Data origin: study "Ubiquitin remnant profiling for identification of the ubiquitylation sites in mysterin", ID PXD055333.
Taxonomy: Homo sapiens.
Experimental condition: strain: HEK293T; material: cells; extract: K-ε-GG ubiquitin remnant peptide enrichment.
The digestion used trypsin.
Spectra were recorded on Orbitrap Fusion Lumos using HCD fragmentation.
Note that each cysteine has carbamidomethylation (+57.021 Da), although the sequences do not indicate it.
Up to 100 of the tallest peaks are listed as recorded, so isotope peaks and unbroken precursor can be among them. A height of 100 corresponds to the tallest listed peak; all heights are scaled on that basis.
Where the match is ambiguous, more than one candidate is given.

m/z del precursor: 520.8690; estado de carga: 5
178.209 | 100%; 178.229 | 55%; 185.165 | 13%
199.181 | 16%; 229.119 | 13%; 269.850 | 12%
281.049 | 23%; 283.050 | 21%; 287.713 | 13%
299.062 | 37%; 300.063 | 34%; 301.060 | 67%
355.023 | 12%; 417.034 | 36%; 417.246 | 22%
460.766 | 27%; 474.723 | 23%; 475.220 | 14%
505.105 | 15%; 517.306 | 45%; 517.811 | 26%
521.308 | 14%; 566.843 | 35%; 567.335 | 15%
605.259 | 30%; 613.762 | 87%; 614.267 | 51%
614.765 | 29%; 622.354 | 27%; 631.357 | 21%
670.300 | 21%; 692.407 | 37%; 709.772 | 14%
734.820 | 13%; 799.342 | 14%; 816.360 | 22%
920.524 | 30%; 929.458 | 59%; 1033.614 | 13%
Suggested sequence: NTHATTHNAYDLEVIDIFKIER
Assignment confidence: high, 90%
Modified residues: none; Formula: C115H178N32O37; Monoisotopic mass: 2599.3031 Da; Precursor mass error: +2.1 ppm; Share of listed intensity explained: 49%; Cleavages seen: 8 of 21; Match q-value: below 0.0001; Source protein: Poly [ADP-ribose] polymerase 1 (PARP1, P09874); Location: 820-841; Species: Homo sapiens; Measured neutral mass: 2599.309 Da
Fragment ions:
| m/z | ion |
|---|---|
| 229.119 | DL internal |
| 417.246 | y3 |
| 460.766 | y7^2 |
| 474.723 | b9^2 |
| 475.220 | b9^2 M+1 |
| 517.306 | y8^2 |
| 517.811 | y8^2 M+1 |
| 566.843 | y9^2 |
| 605.259 | b11-17^2 |
| 613.762 | b11^2 |
| 614.267 | b11^2 M+1 |
| 614.765 | b11^2 M+2 |
| 622.354 | y10-18^2 |
| 631.357 | y10^2 |
| 670.300 | b12^2 |
| 692.407 | y5 |
| 734.820 | b13^2 |
| 920.524 | y7 |
| 1033.614 | y8 |